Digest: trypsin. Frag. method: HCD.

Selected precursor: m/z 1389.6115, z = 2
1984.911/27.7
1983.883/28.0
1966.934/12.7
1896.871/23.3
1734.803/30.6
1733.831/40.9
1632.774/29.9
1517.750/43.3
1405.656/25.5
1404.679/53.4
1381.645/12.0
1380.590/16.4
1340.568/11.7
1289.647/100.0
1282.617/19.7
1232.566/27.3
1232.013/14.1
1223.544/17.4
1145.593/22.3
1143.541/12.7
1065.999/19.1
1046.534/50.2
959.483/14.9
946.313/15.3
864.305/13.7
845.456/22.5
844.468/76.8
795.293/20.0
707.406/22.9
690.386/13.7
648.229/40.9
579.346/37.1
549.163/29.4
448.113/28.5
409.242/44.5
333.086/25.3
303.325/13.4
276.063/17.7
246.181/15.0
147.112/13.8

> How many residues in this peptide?
25 residues in total.

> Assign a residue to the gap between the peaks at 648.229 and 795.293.
The two peaks differ by 147.064; this matches phenylalanine (F), residue mass 147.068.

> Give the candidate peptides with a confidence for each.
VTDC(+57.02)GDFSYTDLDGSVSDHQGLYVK (near certain, 99%)

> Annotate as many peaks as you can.
* 1289.65 = y(12)
* 844.47 = y(7)
* 1404.68 = y(13)
* 1046.53 = y(9)
* 409.24 = y(3)
* 1517.75 = y(14)
* 1733.83 = y(16)
* 648.23 = b(6)
* 579.35 = y(5)
* 1632.77 = y(15)
* 448.11 = internal DC(+57.02)GD
* 333.09 = internal DC(+57.02)G
* 1896.87 = y(17)
* 707.41 = y(6)
* 1145.59 = y(10)
* 795.29 = b(7)
* 1066.00 = y(19)^2
* 276.06 = internal DC(+57.02)
* 1223.54 = y(22)-17^2
* 1380.59 = p-18^2
* 246.18 = y(2)
* 959.48 = y(8)
* 147.11 = y(1)
* 864.31 = b(8)-18
* 690.39 = y(6)-17

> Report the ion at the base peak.
The peak at m/z 1289.647 comes from y(12), that is, the last 12 residues (GSVSDHQGLYVK), charge 1+.

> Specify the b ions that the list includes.
b6 and b7.

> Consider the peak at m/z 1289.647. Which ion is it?
m/z: 1289.647 | Ion: y(12) | Description: the last 12 residues (GSVSDHQGLYVK), charge 1+